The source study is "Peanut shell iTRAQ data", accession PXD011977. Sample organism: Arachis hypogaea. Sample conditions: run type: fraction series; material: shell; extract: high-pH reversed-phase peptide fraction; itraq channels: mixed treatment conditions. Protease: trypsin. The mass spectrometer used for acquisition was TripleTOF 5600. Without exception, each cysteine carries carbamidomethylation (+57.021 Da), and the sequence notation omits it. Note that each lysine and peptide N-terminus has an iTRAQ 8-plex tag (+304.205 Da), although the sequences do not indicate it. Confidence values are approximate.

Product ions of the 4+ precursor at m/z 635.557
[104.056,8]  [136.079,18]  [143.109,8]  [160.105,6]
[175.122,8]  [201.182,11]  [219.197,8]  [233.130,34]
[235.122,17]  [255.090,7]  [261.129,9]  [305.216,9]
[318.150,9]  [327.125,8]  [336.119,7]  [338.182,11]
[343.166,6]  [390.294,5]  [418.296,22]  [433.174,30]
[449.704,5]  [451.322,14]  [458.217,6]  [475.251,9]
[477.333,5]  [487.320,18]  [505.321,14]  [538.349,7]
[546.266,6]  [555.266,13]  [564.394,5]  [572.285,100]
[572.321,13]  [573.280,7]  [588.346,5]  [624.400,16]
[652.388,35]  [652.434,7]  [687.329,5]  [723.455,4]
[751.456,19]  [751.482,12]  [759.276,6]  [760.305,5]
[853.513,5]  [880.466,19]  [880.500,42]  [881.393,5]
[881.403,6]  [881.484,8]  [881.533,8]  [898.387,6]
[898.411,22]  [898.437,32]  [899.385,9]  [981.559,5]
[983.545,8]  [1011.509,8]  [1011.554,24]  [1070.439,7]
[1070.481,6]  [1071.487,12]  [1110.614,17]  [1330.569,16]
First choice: LSFVEMVVPYGDPNDPHYR [confident]
Chemical formula: C109[13C]7H171N28[15N]O33S | Intensity explained: 52% | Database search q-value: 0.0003 | Observed mass: 2538.199 Da | Residues the ladder does not order: P9-Y10, G11-D12, P13-N14, P16-H17
Annotation:
[104.056,8] [?]  [136.079,18] [?]  [143.109,8] [?]  [160.105,6] [?]
[175.122,8] [y1]  [201.182,11] [?]  [219.197,8] [?]  [233.130,34] [?]
[235.122,17] [?]  [255.090,7] [?]  [261.129,9] [?]  [305.216,9] [?]
[318.150,9] [?]  [327.125,8] [DPN internal]  [336.119,7] [YGD internal]  [338.182,11] [y2]
[343.166,6] [?]  [390.294,5] [a1]  [418.296,22] [b1]  [433.174,30] [?]
[449.704,5] [y7++]  [451.322,14] [?]  [458.217,6] [y3-NH3]  [475.251,9] [?]
[477.333,5] [a2]  [487.320,18] [b2-H2O]  [505.321,14] [b2]  [538.349,7] [?]
[546.266,6] [?]  [555.266,13] [y4-NH3]  [564.394,5] [?]  [572.285,100] [y4]
[572.321,13] [?]  [573.280,7] [?]  [588.346,5] [?]  [624.400,16] [a3]
[652.388,35] [b3]  [652.434,7] [?]  [687.329,5] [y5]  [723.455,4] [?]
[751.456,19] [b4]  [751.482,12] [?]  [759.276,6] [?]  [760.305,5] [?]
[853.513,5] [?]  [880.466,19] [?]  [880.500,42] [b5]  [881.393,5] [y7-NH3]
[881.403,6] [?]  [881.484,8] [?]  [881.533,8] [?]  [898.387,6] [?]
[898.411,22] [y7]  [898.437,32] [?]  [899.385,9] [?]  [981.559,5] [?]
[983.545,8] [a6]  [1011.509,8] [?]  [1011.554,24] [b6]  [1070.439,7] [?]
[1070.481,6] [y9]  [1071.487,12] [?]  [1110.614,17] [b7]  [1330.569,16] [y11]